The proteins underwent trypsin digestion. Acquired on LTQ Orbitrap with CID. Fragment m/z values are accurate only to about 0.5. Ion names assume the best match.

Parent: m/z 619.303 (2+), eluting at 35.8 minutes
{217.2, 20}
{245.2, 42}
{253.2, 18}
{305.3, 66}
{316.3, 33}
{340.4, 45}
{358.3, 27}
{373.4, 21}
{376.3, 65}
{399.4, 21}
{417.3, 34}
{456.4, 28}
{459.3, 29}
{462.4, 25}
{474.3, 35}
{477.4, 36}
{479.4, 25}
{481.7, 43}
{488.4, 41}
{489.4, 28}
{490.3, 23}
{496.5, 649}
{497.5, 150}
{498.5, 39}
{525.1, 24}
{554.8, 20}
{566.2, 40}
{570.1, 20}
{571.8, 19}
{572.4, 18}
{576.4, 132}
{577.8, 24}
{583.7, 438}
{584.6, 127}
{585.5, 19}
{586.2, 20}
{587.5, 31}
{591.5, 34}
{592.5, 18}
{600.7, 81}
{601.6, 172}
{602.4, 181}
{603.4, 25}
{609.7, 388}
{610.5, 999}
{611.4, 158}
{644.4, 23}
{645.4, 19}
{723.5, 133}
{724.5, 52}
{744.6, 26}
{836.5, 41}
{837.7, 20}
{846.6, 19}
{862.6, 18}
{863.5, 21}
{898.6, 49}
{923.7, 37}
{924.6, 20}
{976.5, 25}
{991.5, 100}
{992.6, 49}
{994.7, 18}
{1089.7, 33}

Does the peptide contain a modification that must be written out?
Modifications to report: none.

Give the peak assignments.
610.5: prec-H2O^2, 723.5: y6, 576.4: y5, 724.5: y6 iso1, 898.6: b8, 340.4: y3, 836.5: y7, 477.4: y4, 459.3: y4-H2O, 462.4: y8^2, 644.4: b6-H2O, 837.7: y7 iso1, 253.2: y2

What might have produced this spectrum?
1. ENASIFVHSPH, near certain, 99%

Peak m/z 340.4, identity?
The peak at m/z 340.4 comes from y3, that is, the last 3 residues (SPH), charge 1+.

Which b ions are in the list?
b8.

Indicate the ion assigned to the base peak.
m/z 610.5 is identified as prec-H2O^2, representing the whole peptide after loss of water.

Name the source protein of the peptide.
Neurobeachin (Nbea, Q9EPN1), residues 454 to 464.